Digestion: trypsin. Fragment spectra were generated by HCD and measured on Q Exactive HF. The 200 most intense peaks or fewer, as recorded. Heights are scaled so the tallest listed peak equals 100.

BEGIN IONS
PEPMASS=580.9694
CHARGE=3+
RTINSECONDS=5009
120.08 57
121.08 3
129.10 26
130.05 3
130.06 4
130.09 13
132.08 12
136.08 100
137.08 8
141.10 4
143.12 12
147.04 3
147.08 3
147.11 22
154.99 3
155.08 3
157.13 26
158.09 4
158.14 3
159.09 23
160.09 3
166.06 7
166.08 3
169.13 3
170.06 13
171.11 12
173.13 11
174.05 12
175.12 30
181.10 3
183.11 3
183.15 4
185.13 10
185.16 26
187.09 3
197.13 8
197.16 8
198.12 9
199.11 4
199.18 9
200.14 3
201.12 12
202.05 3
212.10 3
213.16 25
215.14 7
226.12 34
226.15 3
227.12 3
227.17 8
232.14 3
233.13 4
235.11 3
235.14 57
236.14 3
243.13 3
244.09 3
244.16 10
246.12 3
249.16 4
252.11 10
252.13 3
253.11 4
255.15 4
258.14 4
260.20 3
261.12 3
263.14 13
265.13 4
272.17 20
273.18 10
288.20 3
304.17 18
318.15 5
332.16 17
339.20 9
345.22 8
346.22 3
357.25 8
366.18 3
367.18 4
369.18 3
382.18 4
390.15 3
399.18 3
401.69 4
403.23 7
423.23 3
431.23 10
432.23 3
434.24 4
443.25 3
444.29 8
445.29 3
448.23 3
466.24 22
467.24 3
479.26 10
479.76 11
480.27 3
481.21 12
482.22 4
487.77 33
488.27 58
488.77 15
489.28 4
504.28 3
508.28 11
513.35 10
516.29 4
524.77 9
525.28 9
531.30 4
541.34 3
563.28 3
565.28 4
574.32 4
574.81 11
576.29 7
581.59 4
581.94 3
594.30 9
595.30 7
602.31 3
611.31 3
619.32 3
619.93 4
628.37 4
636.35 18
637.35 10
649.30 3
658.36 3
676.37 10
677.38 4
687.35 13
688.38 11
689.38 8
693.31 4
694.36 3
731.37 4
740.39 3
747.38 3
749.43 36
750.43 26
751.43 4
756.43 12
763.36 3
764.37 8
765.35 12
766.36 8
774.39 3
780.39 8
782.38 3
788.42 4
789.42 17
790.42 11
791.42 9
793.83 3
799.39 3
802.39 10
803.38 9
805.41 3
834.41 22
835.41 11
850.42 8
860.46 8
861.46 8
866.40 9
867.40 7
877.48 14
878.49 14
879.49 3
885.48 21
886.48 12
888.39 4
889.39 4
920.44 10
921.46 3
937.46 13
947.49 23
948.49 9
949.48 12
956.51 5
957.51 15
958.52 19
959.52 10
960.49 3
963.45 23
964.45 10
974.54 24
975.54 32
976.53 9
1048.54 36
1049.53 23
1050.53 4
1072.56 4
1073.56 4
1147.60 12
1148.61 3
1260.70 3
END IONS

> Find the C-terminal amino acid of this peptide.
Lysine, written K.

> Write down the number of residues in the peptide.
A total of 13 residues.

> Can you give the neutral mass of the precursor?
1739.886 Da, from (m/z − 1.00728) × 3.

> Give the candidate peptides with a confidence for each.
YVW[Dioxidation]LVYEQDRPLK
Estimated confidence: 90%

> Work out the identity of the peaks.
129.10 → y1-H2O
130.09 → y1-NH3
136.08 → Imm-Y
137.08 → Imm-Y isotope
147.11 → y1
159.09 → Imm-W
160.09 → Imm-W isotope
235.14 → a2
236.14 → a2 isotope
260.20 → y2
263.14 → b2
357.25 → y3
369.18 → internal DRP
431.23 → internal VW[Dioxidation]L
432.23 → internal VW[Dioxidation]L isotope
434.24 → y7-H2O^2
443.25 → y7^2
481.21 → b3
513.35 → y4
524.77 → y8^2
525.28 → y8^2 isotope
574.32 → y9^2
576.29 → b4-H2O
594.30 → b4
595.30 → b4 isotope
628.37 → y5
731.37 → y11-NH3^2
756.43 → y6
789.42 → y12^2
885.48 → y7
886.48 → y7 isotope
1048.54 → y8
1147.60 → y9
1148.61 → y9 isotope
1260.70 → y10